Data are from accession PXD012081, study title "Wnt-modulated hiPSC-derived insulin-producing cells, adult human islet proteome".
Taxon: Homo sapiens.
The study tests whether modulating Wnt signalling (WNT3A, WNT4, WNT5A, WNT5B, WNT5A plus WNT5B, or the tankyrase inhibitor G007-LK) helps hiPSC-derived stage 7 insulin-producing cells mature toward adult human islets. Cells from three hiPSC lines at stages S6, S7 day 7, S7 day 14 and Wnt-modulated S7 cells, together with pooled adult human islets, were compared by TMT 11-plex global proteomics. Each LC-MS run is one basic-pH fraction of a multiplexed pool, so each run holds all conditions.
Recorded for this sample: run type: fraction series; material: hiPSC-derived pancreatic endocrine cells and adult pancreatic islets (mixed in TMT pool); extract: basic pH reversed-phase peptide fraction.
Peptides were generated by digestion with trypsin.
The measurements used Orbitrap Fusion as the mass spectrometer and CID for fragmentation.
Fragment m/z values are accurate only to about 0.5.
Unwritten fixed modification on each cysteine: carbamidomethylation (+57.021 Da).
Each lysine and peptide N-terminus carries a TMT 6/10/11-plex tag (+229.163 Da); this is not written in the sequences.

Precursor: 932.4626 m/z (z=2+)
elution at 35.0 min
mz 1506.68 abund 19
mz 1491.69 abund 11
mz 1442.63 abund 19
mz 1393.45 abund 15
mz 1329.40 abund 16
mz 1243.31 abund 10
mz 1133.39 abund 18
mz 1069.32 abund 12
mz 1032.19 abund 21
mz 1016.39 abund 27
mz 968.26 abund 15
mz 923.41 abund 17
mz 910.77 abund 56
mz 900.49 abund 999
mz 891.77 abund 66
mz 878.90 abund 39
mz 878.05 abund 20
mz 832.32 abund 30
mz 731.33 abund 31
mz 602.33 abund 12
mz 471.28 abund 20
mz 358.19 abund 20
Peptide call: QLMETPANEM(ox)TPTR, probable
Elemental formula: C74[13C]4H131N20[15N]O27S2
Monoisotopic mass: 1862.9069 Da
Mass error: +2.0 ppm
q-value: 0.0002
Matched peaks: 358.19 b1 +Q, 471.28 b2 +L, 602.33 b3 +M, 731.33 b4 +E, 832.32 b5 +T, 1491.69 b11